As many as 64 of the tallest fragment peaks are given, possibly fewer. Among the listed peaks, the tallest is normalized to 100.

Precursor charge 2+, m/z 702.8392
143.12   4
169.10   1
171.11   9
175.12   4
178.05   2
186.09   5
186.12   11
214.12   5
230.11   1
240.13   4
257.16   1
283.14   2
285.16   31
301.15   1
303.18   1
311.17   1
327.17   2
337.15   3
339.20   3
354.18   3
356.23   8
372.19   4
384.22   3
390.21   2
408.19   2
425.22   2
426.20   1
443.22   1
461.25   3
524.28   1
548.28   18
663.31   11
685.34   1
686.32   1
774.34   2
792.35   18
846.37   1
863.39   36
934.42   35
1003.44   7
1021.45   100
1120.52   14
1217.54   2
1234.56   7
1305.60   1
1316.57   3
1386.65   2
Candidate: VANVSAAEDSASQR
Confidence: 99%
Mods: none | Chemical formula: C55H93N19O24 | Calculated mass: 1403.6641 Da | Mass error: -0.2 ppm | Backbone bonds with an ion: 13 of 13 | From protein: Probable ATP-dependent RNA helicase DDX56 (Ddx56, Q9D0R4) | Location: 115-128 | Protein's organism: Mus musculus | Precursor neutral mass: 1403.664 Da
Matched peaks: a2 143.12, b2 171.11, y1 175.12, int AN 186.09, int NV-CO 186.12, int NV 214.12, int SAA 230.11, a3 257.16, int NVS-H2O 283.14, b3 285.16, int NVS 301.15, y2 303.18, a4 356.23, int ANVS 372.19, b4 384.22, y3 390.21, y4 461.25, b6-H2O 524.28, y5 548.28, y6 663.31, y7-H2O 774.34, y7 792.35, y8-NH3 846.37, y8 863.39, y9 934.42, y10-H2O 1003.44, y10 1021.45, y11 1120.52, y12-NH3 1217.54, y12 1234.56, y13 1305.60

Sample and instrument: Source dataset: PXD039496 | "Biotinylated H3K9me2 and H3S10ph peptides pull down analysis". Organism(s): Mus musculus. Mouse spermatogonial stem cells were differentiated in vitro for 48 h by co-culture with testicular somatic cells, and lysates were used for pull-down with biotinylated histone H3 peptides. Unmodified H3, H3K9me2 and H3S10ph peptide baits (three replicates each) were compared to identify modification-specific binding proteins. Conditions of this sample: strain: EGFP-SSC cell line; material: spermatogonial stem cell lysate; treatment: H3S10ph peptide bait; time: 48 h differentiation co-culture; extract: biotin-streptavidin peptide pull-down, on-bead digest. The enzyme used for digestion was trypsin. The mass spectrometer was Orbitrap Fusion Lumos. Fragments with a clear isotope pattern were recalculated as singly charged ions.